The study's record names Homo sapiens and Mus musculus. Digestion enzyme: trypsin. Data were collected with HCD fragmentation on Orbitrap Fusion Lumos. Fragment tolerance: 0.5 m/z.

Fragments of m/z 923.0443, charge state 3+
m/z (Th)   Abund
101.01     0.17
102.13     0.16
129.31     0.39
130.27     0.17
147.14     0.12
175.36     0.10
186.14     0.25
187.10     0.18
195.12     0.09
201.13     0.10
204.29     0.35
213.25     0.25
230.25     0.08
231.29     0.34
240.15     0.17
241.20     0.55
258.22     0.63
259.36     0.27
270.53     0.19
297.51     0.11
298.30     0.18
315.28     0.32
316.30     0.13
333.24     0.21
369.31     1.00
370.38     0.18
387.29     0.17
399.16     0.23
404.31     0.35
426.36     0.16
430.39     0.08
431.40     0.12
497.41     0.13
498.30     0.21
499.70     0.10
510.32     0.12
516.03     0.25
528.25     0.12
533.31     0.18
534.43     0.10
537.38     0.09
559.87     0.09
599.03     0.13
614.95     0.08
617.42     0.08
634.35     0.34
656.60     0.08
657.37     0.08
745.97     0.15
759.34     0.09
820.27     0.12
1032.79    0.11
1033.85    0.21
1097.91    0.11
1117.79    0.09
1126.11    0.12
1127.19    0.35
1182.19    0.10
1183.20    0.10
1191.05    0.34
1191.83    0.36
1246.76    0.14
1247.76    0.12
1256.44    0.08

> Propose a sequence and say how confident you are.
- EEQEGETEAEGKEDEQEGETEAEGK 99%

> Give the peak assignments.
| m/z | ion |
|---|---|
| 241.20 | b2-H2O |
| 404.31 | y4 |
| 204.29 | y2 |
| 231.29 | a2 |
| 634.35 | y6 |
| 1191.05 | y22++ |
| 186.14 | y2-H2O |
| 333.24 | y3 |
| 498.30 | b4-H2O |
| 533.31 | y5 |
| 387.29 | b3 or y4-NH3 |
| 147.14 | y1 |
| 1097.91 | y20++ |

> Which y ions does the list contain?
y1, y2, y3, y4, y5, y6, y20 and y22.

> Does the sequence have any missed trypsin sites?
1; cleavage was missed after K12.

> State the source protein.
Sodium/potassium/calcium exchanger 1 (Slc24a1, Q91WD8, Mus musculus), residues 800 to 824.